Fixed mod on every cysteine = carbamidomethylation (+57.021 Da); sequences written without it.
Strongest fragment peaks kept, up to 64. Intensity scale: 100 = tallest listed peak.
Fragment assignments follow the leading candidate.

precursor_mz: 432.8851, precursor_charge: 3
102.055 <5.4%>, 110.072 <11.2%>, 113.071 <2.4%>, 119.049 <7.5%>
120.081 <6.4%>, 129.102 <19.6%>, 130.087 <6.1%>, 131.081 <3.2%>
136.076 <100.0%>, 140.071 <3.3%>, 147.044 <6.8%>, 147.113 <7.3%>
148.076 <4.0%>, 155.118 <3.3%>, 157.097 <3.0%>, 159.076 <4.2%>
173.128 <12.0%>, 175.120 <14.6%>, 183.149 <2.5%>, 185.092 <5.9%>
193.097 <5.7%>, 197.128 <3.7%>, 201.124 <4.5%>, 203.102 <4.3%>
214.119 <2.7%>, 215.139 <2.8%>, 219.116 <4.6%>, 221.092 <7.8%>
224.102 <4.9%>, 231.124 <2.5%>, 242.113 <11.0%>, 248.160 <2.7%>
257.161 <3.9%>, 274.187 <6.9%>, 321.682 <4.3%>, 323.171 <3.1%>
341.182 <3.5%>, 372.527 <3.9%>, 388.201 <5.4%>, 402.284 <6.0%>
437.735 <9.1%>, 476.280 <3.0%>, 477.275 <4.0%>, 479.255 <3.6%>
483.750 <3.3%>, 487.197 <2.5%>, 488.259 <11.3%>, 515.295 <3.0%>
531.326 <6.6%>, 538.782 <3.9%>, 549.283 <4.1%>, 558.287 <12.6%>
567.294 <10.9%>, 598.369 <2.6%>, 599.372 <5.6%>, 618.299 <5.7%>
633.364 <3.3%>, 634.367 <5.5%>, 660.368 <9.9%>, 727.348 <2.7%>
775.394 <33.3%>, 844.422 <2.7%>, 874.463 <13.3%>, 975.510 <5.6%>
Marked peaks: {"imm(Y)": 136.076, "y6": 775.394, "y1": 175.120, "y7": 874.463, "y10-H2O++": 558.287, "TV-CO internal": 173.128, "y8++": 488.259, "y10++": 567.294, "y5": 660.368, "y7++": 437.735, "b2": 221.092, "y2": 274.187, "y4": 531.326, "y3": 402.284, "TT-H2O internal": 185.092, "a2": 193.097, "y8": 975.510, "y6++": 388.201, "imm(E)": 102.055, "TV internal": 201.124, "TT internal": 203.102, "y5-H2O++": 321.682, "GT internal": 159.076, "y9++": 538.782, "y2-NH3": 257.161, "y8-H2O++": 479.255, "GT-CO internal": 131.081}
Peptide: YGTTVDEEKVR, probability 99%
Modifications: none; Formula: C55H89N15O21; Bonds covered: 10 of 10; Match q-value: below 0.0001; Protein: Teneurin-4 (Tenm4, Q3UHK6); Residues: 2681-2691; Precursor neutral mass: 1295.633 Da; Order not fixed by the main ion series: none

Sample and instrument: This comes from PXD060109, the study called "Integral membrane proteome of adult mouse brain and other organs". Species of origin: Mus musculus. The sample: genotype: wild type; material: forebrain; extract: integral membrane fraction (carbonate-extracted); time: adult. The proteins had been digested by trypsin.